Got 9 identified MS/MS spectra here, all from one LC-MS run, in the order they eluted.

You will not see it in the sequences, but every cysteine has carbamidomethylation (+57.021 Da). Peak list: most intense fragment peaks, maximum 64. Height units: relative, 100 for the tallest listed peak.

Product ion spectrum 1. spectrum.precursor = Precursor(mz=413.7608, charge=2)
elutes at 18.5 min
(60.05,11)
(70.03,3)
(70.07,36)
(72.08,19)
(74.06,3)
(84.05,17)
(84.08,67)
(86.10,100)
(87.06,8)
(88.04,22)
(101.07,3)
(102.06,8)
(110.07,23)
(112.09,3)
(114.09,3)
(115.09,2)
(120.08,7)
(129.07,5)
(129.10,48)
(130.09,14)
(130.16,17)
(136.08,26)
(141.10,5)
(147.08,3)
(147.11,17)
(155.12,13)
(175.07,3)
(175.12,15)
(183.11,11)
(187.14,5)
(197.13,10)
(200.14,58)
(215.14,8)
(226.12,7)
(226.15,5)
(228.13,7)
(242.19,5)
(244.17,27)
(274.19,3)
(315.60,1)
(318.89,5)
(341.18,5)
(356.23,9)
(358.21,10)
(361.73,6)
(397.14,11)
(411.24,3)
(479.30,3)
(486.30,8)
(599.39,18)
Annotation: {"y1+": 147.11, "y2+": 244.17, "y3+": 358.21, "y4+": 486.30, "y5+": 599.39, "b2+": 228.13, "y1-H2O+": 129.10, "y1-NH3+": 130.09, "y3-NH3+": 341.18, "b4-H2O++": 226.15, "a1+": 87.06, "a2+": 200.14, "internal IK": 242.19, "internal IKN": 356.23, "immonium P": 70.07, "immonium K-NH3": 84.08, "immonium L/I": 86.10}
Best hit: NIIKNPK
Match probability: 99%
Not ruled out: none
Precursor mass error: -0.2 ppm | Cleavages seen: 5 of 6 | Measured neutral mass: 825.507 Da | Order not fixed by the main ion series: N1-I2

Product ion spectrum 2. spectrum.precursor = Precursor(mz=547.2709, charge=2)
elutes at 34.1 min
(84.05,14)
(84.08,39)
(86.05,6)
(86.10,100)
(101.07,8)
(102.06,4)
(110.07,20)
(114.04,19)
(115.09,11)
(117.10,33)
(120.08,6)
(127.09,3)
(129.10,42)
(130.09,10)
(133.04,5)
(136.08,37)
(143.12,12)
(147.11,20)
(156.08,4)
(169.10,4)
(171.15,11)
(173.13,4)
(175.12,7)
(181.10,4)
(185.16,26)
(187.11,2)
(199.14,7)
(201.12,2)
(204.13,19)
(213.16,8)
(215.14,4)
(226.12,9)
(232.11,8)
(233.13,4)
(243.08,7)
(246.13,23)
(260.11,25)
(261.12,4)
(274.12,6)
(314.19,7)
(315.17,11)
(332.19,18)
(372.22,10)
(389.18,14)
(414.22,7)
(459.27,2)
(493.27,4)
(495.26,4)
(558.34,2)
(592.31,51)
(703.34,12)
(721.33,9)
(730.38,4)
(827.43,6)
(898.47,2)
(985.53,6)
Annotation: {"y1+": 147.11, "y2+": 204.13, "y3+": 332.19, "y4+": 495.26, "y5+": 592.31, "b2+": 260.11, "y1-H2O+": 129.10, "y1-NH3+": 130.09, "y2-NH3+": 187.11, "y3-H2O+": 314.19, "y3-NH3+": 315.17, "y6-H2O+": 703.34, "a2+": 232.11, "internal PY-CO": 233.13, "internal CI-CO": 246.13, "internal PY": 261.12, "internal CI": 274.12, "internal PYQ": 389.18, "immonium E-H2O": 84.05, "immonium K-NH3": 84.08, "immonium L/I": 86.10, "immonium Q": 101.07, "immonium E": 102.06, "immonium C(cam)": 133.04, "immonium Y": 136.08}
Best hit: VCIEPYQGK
Match probability: 99%
Not ruled out: none
Precursor mass error: -0.1 ppm | Cleavages seen: 6 of 8 | Measured neutral mass: 1092.527 Da | Order not fixed by the main ion series: V1-C2, I3-E4

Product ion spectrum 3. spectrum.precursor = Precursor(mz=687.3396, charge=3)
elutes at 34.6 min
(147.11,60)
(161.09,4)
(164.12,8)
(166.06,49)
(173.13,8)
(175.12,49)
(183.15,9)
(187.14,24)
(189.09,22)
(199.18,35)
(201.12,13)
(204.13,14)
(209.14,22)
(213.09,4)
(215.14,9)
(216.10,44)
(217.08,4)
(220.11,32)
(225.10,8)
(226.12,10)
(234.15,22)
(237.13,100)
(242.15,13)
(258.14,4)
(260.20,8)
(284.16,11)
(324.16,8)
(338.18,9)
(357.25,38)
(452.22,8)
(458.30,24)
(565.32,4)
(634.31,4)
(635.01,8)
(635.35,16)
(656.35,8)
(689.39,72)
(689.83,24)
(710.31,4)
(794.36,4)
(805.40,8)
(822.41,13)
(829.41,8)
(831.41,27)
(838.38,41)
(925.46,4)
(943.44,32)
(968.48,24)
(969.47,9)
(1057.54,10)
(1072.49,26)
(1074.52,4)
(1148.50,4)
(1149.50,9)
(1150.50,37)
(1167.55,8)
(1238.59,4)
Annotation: {"y1+": 147.11, "y2+": 260.20, "y3+": 357.25, "y4+": 458.30, "y7+": 831.41, "y8+": 968.48, "y10+": 1167.55, "y11+": 1238.59, "b2+": 237.13, "b3+": 324.16, "b4+": 452.22, "b5+": 565.32, "b7+": 822.41, "b6-H2O++": 338.18, "b10-H2O+": 1074.52, "a2+": 209.14}
Best hit: VHSQIQEAAQHEEDTPLK
Match probability: 99%
Not ruled out: none
Precursor mass error: -0.0 ppm | Cleavages seen: 12 of 17 | Measured neutral mass: 2058.997 Da | Order not fixed by the main ion series: V1-H2, Q6-E7, A9-Q10, E12-D14

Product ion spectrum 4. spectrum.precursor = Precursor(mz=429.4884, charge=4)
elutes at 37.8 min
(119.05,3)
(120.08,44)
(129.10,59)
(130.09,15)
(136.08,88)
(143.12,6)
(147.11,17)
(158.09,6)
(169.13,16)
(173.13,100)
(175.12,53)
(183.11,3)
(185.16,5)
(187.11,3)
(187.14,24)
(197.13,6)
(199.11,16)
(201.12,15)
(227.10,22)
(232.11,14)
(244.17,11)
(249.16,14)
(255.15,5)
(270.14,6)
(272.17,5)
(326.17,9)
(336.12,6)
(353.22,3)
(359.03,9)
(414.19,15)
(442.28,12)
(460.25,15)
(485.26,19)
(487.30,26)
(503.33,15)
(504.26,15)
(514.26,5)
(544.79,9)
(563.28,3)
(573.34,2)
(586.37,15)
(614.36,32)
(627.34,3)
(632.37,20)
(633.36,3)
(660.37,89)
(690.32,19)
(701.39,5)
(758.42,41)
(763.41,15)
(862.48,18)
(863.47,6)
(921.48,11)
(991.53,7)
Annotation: {"y1+": 147.11, "y2+": 244.17, "y4+": 487.30, "y5+": 586.37, "y6+": 701.39, "y7+": 758.42, "y8+": 921.48, "b4+": 485.26, "y1-H2O+": 129.10, "y1-NH3+": 130.09, "a2+": 232.11, "internal YGD": 336.12, "immonium Y": 136.08}
Best hit: CVKPPVIYGDVSRPK
Match probability: 99%
Not ruled out: none
Precursor mass error: +0.5 ppm | Cleavages seen: 8 of 14 | Measured neutral mass: 1713.924 Da | Order not fixed by the main ion series: C1-P4, P5-I7, S12-R13

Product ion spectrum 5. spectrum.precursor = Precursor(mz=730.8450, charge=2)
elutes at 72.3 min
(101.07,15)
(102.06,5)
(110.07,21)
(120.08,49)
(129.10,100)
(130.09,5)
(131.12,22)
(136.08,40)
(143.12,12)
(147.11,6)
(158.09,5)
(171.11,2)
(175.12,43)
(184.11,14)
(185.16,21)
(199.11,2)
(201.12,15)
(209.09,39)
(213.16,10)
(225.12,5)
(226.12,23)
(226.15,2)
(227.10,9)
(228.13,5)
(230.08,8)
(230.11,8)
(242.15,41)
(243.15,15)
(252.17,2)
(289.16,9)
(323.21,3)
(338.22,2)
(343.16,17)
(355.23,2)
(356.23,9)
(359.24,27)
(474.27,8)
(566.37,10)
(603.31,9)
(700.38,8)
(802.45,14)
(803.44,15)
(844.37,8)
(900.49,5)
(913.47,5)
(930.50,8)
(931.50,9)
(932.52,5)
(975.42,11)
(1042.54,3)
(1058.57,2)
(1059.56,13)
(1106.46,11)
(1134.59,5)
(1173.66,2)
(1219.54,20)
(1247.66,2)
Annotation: {"y1+": 175.12, "y6+": 844.37, "y7+": 975.42, "y8+": 1106.46, "y9+": 1219.54, "b2+": 242.15, "b3+": 355.23, "y1-NH3+": 158.09, "b2-NH3+": 225.12, "immonium Q": 101.07, "immonium F": 120.08, "immonium Y": 136.08}
Best hit: LQLMMYNNMFR
Match probability: 99%
Not ruled out: none
Precursor mass error: -1.4 ppm | Cleavages seen: 5 of 10 | Measured neutral mass: 1459.675 Da | Order not fixed by the main ion series: L1-Q2, Y6-F10

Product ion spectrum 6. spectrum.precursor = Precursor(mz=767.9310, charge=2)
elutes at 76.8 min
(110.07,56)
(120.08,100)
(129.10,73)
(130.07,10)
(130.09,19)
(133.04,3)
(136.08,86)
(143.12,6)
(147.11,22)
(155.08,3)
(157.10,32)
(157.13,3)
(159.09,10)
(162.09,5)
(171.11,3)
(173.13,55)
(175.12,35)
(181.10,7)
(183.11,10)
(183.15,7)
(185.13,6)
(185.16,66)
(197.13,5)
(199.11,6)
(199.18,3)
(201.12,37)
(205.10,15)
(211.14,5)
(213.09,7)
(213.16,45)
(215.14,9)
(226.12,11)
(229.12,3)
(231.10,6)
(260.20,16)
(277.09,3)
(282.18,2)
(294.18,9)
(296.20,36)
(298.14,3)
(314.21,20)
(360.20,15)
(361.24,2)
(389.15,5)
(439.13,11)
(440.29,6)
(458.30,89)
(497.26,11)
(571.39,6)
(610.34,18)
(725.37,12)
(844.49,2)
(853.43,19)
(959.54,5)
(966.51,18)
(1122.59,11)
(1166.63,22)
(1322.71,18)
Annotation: {"y1+": 147.11, "y2+": 260.20, "y3+": 361.24, "y4+": 458.30, "y5+": 571.39, "y7+": 844.49, "y9+": 1122.59, "y11+": 1322.71, "b2+": 213.16, "b3+": 314.21, "y1-H2O+": 129.10, "y1-NH3+": 130.09, "y4-H2O+": 440.29, "b3-H2O+": 296.20, "a2+": 185.16, "internal DCL": 389.15, "internal YDC": 439.13, "immonium C(cam)": 133.04, "immonium Y": 136.08}
Best hit: LVTVYDCLLPTLK
Match probability: 99%
Not ruled out: none
Precursor mass error: -0.1 ppm | Cleavages seen: 9 of 12 | Measured neutral mass: 1533.847 Da | Order not fixed by the main ion series: L1-V2, Y5-D6, C7-L8
Further peaks fit a co-eluting peptide: TM[Oxidation]METEEIGVSILQDLHGQR (3+, m/z 768.37): y1+ 175.12, y3+ 360.20, y4+ 497.26, y5+ 610.34, y6+ 725.37, y7+ 853.43, y8+ 966.51, y10+ 1166.63

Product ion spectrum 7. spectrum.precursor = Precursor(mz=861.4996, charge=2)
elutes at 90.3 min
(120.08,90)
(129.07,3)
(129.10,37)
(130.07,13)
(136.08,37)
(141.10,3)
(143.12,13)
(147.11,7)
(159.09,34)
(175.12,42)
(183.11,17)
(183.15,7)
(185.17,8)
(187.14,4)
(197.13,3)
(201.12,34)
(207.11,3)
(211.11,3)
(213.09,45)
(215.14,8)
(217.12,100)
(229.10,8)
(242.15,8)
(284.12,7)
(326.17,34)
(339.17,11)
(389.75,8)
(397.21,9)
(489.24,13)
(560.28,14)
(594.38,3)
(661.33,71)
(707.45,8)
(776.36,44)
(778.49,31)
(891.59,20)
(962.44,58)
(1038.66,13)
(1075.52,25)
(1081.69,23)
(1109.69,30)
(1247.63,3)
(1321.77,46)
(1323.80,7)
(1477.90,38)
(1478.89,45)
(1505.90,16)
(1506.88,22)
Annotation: {"y2+": 217.12, "b5+": 594.38, "b6+": 707.45, "b7+": 778.49, "b8+": 891.59, "b9+": 1038.66, "b10+": 1109.69, "b12+": 1321.77, "b14+": 1505.90, "a10+": 1081.69, "a14+": 1477.90, "internal APD": 284.12, "internal PDL": 326.17, "internal APDL": 397.21, "immonium F": 120.08, "a14+ isotope": 1478.89}
Best hit: RNPLLIAIFAPDLAPT
Match probability: 99%
Not ruled out: none
Precursor mass error: -1.7 ppm | Cleavages seen: 8 of 15 | Measured neutral mass: 1720.985 Da | Order not fixed by the main ion series: R1-L5, P11-D12, L13-A14, P15-T16

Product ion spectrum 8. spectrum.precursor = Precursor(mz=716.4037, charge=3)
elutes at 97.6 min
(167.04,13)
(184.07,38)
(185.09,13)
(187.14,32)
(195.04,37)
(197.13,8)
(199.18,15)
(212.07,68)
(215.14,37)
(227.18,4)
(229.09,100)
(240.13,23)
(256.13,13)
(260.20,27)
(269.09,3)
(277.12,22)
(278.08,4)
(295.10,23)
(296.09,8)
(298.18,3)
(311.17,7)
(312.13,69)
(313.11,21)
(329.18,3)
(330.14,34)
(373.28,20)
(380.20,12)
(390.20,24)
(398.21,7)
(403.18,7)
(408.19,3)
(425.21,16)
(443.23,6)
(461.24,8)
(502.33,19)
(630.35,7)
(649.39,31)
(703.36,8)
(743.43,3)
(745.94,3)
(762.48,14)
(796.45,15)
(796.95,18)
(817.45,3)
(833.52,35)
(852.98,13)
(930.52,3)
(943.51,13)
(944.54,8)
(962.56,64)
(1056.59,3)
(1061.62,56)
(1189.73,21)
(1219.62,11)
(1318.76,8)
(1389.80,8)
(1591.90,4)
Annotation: {"y2+": 260.20, "y3+": 373.28, "y3++": 187.14, "y4+": 502.33, "y5+": 649.39, "y6+": 762.48, "y7+": 833.52, "y8+": 962.56, "y9+": 1061.62, "y10+": 1189.73, "y11+": 1318.76, "y12+": 1389.80, "y13++": 745.94, "y14+": 1591.90, "y14++": 796.45, "y15++": 852.98, "b2+": 229.09, "b3+": 330.14, "b4+": 443.23, "y8-H2O+": 944.54, "b2-NH3+": 212.07, "b3-H2O+": 312.13, "b3-NH3+": 313.11, "b4-H2O+": 425.21, "internal TL-H2O": 197.13, "internal LI-CO": 199.18, "internal TL": 215.14, "internal LI": 227.18, "internal FE": 277.12, "internal NTL-H2O": 311.17, "internal NTL": 329.18, "internal LFE": 390.20, "internal TTAE": 403.18, "internal EALF": 461.24, "y14++ isotope": 796.95}
Best hit: NNTLITTAEKVEALFELIK
Match probability: 99%
Not ruled out: none
Precursor mass error: +0.3 ppm | Cleavages seen: 16 of 18 | Measured neutral mass: 2146.189 Da | Order not fixed by the main ion series: I18-K19

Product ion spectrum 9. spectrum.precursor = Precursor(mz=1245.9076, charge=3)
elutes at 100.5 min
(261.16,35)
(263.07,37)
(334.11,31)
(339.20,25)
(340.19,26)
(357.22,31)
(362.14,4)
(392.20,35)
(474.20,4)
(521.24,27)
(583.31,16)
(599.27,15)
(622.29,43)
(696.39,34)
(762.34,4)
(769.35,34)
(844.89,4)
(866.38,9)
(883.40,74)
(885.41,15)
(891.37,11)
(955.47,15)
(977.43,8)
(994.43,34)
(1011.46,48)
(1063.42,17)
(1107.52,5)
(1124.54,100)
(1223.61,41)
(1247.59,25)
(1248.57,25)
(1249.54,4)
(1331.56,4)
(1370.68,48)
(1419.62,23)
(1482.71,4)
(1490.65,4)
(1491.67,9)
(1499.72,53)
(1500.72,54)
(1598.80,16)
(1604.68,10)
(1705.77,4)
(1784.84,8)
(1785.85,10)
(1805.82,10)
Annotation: {"y2+": 261.16, "y3+": 392.20, "y4+": 521.24, "y5+": 622.29, "y6+": 769.35, "y7+": 883.40, "y8+": 1011.46, "y9+": 1124.54, "y10+": 1223.61, "y11+": 1370.68, "y12+": 1499.72, "y13+": 1598.80, "y15+": 1784.84, "b3+": 357.22, "b5+": 583.31, "b6+": 696.39, "b9+": 955.47, "b11+": 1247.59, "b13+": 1419.62, "b14+": 1490.65, "b15+": 1604.68, "b16+": 1705.77, "y7-NH3+": 866.38, "y8-NH3+": 994.43, "y9-NH3+": 1107.52, "y12-NH3+": 1482.71, "b3-H2O+": 339.20, "b3-NH3+": 340.19, "internal M[Oxidation]D": 263.07, "internal M[Oxidation]DA": 334.11, "internal VM[Oxidation]D": 362.14, "internal PEIGSD": 599.27, "y12+ isotope": 1500.72, "y15+ isotope": 1785.85}
Best hit: DKLPEIGSDYEGDANTVM[Oxidation]DAVEFVLQNFTEMNK
Match probability: 99%
Not ruled out: none
Precursor mass error: +1.1 ppm | Cleavages seen: 22 of 32 | Measured neutral mass: 3734.701 Da | Order not fixed by the main ion series: D1-L3, P4-E5, G7-D9, Y10-E11, G12-D13, V17-M18, D19-A20, N32-K33

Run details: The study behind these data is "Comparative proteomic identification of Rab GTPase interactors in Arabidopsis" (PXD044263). Derived from Arabidopsis thaliana. The sample: strain: Col-0; material: roots; treatment: naphthyl acetic acid; dose: 5 µM; time: 3 days after treatment (17 days growth); medium: 0.3x Murashige and Skoog, 1% sucrose, liquid; extract: anti-GFP co-immunoprecipitation of crosslinked microsomes. Protease: trypsin. Instrument = Q Exactive.